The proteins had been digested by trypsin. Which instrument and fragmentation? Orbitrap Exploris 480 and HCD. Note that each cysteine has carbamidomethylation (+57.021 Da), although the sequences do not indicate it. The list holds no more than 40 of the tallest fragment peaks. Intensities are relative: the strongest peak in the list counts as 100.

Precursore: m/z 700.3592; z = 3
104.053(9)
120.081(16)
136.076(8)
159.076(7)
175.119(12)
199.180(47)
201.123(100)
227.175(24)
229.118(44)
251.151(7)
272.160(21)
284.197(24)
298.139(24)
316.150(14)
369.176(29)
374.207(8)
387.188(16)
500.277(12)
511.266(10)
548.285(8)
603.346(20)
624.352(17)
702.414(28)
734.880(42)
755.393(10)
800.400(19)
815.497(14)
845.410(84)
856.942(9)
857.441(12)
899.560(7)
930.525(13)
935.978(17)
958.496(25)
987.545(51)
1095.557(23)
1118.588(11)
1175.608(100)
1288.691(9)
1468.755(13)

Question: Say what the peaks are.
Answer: [(175.119, "y1 +R"), (845.410, "y8"), (958.496, "y9 +L"), (1095.557, "y10 +H"), (548.285, "y10^2+"), (1468.755, "y13 +PYL"), (734.880, "y13^2+"), (800.400, "y14^2+ +M"), (856.942, "y15^2+ +L"), (935.978, "y17^2+ +SA"), (229.118, "b2 +DL"), (316.150, "b3 +S"), (387.188, "b4 +A"), (500.277, "b5 +L"), (298.139, "b3-H2O"), (369.176, "b4-H2O"), (201.123, "a2"), (159.076, "SA internal"), (251.151, "LH internal"), (272.160, "LSA internal"), (374.207, "PYL internal"), (511.266, "PYLH internal"), (624.352, "PYLHL internal"), (104.053, "M immonium"), (136.076, "Y immonium"), (857.441, "y15^2+ M+1")]

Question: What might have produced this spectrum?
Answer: DLSALMPYLHLPVQSGSDR (prob. 0.99)

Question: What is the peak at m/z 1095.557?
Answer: The ion y10 accounts for m/z 1095.557: the last 10 residues (HLPVQSGSDR), charge 1+.

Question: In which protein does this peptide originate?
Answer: tRNA-2-methylthio-N(6)-dimethylallyladenosine synthase (miaB, Q1MMB6, Rhizobium johnstonii), residues 284 to 302 (not unique: other genes encoding it, 1).

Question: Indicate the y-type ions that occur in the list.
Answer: y1, y8, y9, y10, y13, y14, y15 and y17.